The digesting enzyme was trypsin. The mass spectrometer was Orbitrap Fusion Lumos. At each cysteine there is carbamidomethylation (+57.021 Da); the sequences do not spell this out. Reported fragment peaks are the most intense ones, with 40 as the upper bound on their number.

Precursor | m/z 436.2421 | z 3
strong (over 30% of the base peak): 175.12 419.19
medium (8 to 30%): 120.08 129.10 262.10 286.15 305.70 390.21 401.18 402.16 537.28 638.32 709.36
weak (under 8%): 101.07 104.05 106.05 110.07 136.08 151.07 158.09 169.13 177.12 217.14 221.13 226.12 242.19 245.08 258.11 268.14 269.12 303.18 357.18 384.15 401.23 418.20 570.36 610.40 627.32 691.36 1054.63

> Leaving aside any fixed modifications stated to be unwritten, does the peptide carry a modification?
No.

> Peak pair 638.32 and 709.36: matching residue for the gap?
A residue mass of 71.04, that of alanine (A), matches the observed gap of 71.04.

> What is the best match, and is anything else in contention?
LKQEVATFSQR, probability 98%

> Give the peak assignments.
101.07: imm Q, 120.08: imm F, 158.09: y1-NH3+, 175.12: y1+, 242.19: b2+, 258.11: int(QE), 286.15: y2-NH3+, 303.18: y2+, 357.18: int(QEV), 390.21: y3+, 537.28: y4+, 638.32: y5+, 691.36: y6-H2O+, 709.36: y6+

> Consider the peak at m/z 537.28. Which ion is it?
The ion at m/z 537.28 is y4+, corresponding to the last 4 residues (FSQR), charge 1+.

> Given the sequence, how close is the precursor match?
theoretical_mz=436.2420; error=+0.3 ppm.

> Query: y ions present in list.
y1, y2, y3, y4, y5 and y6.